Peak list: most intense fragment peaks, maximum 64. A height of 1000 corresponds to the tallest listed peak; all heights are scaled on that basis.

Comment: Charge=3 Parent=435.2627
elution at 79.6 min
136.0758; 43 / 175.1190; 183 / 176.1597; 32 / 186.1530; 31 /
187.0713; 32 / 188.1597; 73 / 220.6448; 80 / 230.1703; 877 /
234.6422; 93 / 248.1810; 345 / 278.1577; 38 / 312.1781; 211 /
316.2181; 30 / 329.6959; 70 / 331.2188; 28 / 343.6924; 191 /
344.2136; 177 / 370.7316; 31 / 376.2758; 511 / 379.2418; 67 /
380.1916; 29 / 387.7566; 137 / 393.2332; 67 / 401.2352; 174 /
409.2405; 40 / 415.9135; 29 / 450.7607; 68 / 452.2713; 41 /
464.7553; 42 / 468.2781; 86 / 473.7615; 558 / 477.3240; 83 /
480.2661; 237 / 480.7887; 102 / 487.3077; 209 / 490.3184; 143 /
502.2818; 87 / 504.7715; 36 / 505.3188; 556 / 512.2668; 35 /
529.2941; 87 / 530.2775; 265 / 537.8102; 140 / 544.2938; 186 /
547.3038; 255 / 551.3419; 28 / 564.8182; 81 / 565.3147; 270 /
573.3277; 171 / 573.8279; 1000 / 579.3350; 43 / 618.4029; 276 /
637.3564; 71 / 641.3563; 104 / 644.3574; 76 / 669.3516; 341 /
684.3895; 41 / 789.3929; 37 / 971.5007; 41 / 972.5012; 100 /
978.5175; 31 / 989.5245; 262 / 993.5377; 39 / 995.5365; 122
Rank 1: (+229.16)-NGERIEK(+229.16), confident
Mass error: +0.1 ppm; Cleavages seen: 6 of 6; Source protein: Beta-2-microglobulin (B2M, P61769); Protein positions: 62-68
Fragment annotation: 230.1703 [cleaved tag], 316.2181 [a_1], 343.6924 [b_4(2+)], 344.2136 [b_1], 376.2758 [y_1], 379.2418 [y_4-NH3(2+)], 387.7566 [y_4(2+)], 401.2352 [b_2], 464.7553 [b_6(2+)], 480.7887 [y_6(2+)], 487.3077 [y_2-H2O], 502.2818 [a_3], 505.3188 [y_2], 512.2668 [b_3-H2O], 530.2775 [b_3], 618.4029 [y_3], 669.3516 [b_4-NH3]

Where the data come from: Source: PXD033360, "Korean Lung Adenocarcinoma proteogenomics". Organism: Homo sapiens. Experimental condition: material: lung tissue; clinical group: never-smoker lung adenocarcinoma without EGFR or ALK alteration; extract: tryptic peptides, high-pH reversed-phase fraction, global proteome; fraction: 7. The digest was prepared with trypsin. The instrument was Q Exactive, and the fragmentation method was HCD.